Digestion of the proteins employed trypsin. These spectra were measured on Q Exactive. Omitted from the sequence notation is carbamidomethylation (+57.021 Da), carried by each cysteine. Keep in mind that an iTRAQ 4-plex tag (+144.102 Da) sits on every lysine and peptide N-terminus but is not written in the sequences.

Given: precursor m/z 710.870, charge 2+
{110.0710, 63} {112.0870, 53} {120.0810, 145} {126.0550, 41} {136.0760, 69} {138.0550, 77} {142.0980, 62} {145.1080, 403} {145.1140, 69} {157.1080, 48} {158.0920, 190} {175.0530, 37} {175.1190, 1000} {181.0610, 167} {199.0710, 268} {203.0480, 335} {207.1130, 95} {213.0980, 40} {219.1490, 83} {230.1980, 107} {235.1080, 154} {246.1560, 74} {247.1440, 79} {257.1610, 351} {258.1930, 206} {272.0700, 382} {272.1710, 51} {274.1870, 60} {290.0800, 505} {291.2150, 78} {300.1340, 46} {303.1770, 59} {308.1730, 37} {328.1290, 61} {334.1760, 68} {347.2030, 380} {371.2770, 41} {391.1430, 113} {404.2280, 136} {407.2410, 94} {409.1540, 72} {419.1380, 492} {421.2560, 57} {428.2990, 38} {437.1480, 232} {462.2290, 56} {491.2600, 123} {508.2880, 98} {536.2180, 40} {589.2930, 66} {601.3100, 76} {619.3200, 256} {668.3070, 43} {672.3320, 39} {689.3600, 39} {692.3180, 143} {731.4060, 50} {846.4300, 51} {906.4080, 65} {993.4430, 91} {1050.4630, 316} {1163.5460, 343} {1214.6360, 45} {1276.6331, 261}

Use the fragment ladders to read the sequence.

A neutral mass of 1419.725 Da follows from the precursor at m/z 710.870 with charge 2+.

For the y series, read from the C-terminus and start from water plus a proton (19.018):
y1 175.1190: +156.1012 = R
y2 246.1560: +71.0370 = A
y3 347.2030: +101.0470 = T
y4 462.2290: +115.0260 = D
y6 689.3600: +227.1310 = perhaps A + R, or L/I + N, or Q + V (order unknown)
y8 906.4080: +217.0480 = perhaps C(+57.02) + G (order unknown)
y9 993.4430: +87.0350 = S
y10 1050.4630: +57.0200 = G
y11 1163.5460: +113.0830 = L/I
Between the last y ion and the whole peptide (MH+): 257.19 = L/I with the terminal +144.10

From a start of one proton (1.007), the b ions read from the N-terminal end:
b1 258.1930: +257.1857 = L/I with the terminal +144.10
b2 371.2770: +113.0840 = L/I
b3 428.2990: +57.0220 = G
b(n) 846.4300: +418.1310 = an unread stretch

Across the two ladders, b 846.4300 to the complement of y 689.3600: 114.05 = N
Across the two ladders, b 846.4300 to the complement of y 462.2290: 113.08 = L/I

Together the steps give LLGS<217.0480>NLDTAR, with each open stretch written as its mass. Mass does not tell L from I, so L stands for either.

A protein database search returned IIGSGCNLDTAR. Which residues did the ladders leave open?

The gap of 217.0480 is GC(cam), calculated 217.052.
Total: 1419.726 Da calculated, 1419.725 Da from the precursor.

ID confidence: 99%
Matched peaks:
175.1190 → y1
145.1080 → tag ion
347.2030 → y3
1163.5460 → y11
1050.4630 → y10
258.1930 → b1
158.0920 → y1-NH3
230.1980 → a1
993.4430 → y9
246.1560 → y2
906.4080 → y8
462.2290 → y4
112.0870 → Imm-R-NH3
846.4300 → b7
157.1080 → y1-H2O
371.2770 → b2
672.3320 → y6-NH3
689.3600 → y6
428.2990 → b3